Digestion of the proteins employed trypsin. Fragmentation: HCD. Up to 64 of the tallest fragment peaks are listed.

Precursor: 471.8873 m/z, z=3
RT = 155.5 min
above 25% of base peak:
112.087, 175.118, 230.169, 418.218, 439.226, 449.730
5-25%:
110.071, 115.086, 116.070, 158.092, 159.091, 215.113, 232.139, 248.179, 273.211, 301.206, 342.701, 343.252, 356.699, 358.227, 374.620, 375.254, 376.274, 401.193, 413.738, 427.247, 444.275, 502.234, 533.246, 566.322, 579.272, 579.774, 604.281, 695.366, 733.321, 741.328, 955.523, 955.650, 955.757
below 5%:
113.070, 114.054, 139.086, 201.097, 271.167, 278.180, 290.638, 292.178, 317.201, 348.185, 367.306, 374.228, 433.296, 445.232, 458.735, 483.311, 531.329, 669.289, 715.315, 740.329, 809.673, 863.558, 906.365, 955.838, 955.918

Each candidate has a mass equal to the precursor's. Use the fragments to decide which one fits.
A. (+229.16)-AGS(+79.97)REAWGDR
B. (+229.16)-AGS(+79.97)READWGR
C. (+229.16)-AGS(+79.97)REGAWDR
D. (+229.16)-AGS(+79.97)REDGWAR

The answer is B.

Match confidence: high, 99%
Explained peaks:
- 175.118: y1
- 232.139: y2
- 418.218: y3
- 533.246: y4
- 604.281: y5
- 733.321: y6
- 301.206: b1
- 358.227: b2
- 158.092: y1-NH3
- 215.113: y2-NH3
- 401.193: y3-NH3
- 201.097: y3-NH3 2+
- 715.315: y6-H2O
- 427.247: b3-H3PO4
- 292.178: b4-H3PO4 2+
- 356.699: b5-H3PO4 2+
- 449.730: b7-H3PO4 2+
- 273.211: a1
- 439.226: precursor-H3PO4 3+
- 112.087: imm. R-NH3
- 159.091: imm. W
- 230.169: cleaved tag